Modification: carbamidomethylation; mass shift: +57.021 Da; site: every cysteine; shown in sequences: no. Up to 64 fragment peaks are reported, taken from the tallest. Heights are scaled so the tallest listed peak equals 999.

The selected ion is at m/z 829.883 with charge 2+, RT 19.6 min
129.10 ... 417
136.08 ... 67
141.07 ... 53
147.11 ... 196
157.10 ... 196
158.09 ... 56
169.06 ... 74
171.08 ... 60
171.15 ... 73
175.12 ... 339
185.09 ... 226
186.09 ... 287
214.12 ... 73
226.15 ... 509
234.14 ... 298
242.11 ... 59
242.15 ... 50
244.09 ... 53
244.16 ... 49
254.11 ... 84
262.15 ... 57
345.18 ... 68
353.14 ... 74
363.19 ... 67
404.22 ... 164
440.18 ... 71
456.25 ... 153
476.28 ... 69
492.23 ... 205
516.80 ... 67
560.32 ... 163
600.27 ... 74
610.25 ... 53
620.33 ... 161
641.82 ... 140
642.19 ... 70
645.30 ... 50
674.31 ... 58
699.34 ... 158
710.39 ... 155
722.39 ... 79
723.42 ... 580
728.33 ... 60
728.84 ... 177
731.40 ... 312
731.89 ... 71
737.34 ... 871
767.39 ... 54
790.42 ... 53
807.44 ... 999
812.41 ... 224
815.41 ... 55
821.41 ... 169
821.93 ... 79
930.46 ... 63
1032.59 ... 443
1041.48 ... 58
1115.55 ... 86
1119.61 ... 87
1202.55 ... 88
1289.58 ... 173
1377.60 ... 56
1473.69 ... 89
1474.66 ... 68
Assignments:
147.11 → y1 +K
234.14 → y2 +S
363.19 → y3 +E
492.23 → y4 +E
620.33 → y5 +K
767.39 → y6 +F
930.46 → y7 +Y
1115.55 → y9 +GQ
1289.58 → y11 +SS
645.30 → y11 2+
1473.69 → y13 +PS
737.34 → y13 2+
186.09 → b2 +AN
129.10 → y1-H2O
345.18 → y3-H2O
1041.48 → y8-NH3
728.33 → y13-H2O 2+
728.84 → y13-NH3 2+
169.06 → b2-NH3
353.14 → b4-NH3
440.18 → b5-NH3
158.09 → a2
136.08 → immonium Y
Potential peptides:
1. ANPSSSGQYFKEESK [99%]
Modified residues: none; Elemental formula: C71H107N19O27; Theoretical neutral mass: 1657.7584 Da; Bond coverage: 10 of 14; Species: Homo sapiens; Residues whose order the peaks leave open: A1-N2, P3-S4, G7-Q8

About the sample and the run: This sample is of Homo sapiens origin. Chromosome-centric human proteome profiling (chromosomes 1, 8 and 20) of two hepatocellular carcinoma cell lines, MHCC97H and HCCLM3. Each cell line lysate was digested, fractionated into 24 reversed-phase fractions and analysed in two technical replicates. Spectra were acquired by HCD fragmentation.